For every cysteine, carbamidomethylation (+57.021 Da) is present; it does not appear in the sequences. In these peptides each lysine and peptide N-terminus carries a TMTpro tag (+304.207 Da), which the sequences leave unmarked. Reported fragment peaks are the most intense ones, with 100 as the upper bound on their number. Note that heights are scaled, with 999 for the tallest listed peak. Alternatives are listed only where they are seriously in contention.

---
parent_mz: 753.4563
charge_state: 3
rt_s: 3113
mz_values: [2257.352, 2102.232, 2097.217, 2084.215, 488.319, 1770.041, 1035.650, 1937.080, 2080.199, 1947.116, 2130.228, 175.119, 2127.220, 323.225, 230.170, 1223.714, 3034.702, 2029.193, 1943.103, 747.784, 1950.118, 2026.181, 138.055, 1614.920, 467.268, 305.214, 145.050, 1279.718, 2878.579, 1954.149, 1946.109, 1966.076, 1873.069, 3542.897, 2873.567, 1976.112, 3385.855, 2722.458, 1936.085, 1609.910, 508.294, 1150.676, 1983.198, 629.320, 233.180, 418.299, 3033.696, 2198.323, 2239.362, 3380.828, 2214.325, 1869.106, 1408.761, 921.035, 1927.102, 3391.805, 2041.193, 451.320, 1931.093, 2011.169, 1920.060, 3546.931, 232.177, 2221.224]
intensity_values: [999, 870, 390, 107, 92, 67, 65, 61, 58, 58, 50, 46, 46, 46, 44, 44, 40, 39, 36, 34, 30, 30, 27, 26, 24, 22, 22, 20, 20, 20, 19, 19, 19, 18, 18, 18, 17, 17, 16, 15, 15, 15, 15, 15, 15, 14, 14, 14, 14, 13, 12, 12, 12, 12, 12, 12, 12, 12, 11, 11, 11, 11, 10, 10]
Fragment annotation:
175.12 → y_1 +R
488.32 → y_4 +VIT
1035.65 → y_6 +KD
1150.68 → y_7 +D
1279.72 → y_8 +E
1408.76 → y_9 +E
921.04 → y_10²⁺ +K
418.30 → b_1 +L
1223.71 → b_5
1983.20 → b_9
747.78 → parent-NH3³⁺
305.21 → tag ion
Proposed peptide: LKEEDKDVITR [probable]
Chemical formula: C81[13C]21H175N19[15N]6O30
Cleavages seen: 8 of 10
Measured neutral mass: 2257.347 Da

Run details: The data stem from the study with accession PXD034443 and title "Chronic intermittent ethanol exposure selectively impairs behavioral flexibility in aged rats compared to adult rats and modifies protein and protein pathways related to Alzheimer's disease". The sample is from Rattus norvegicus. Conditions of this sample: material: hippocampus; time: young adult (8 weeks old at start); tmt mix: ethanol gavage and water gavage rats; fraction: 5. The digest was prepared with trypsin. These spectra were measured on Q Exactive HF.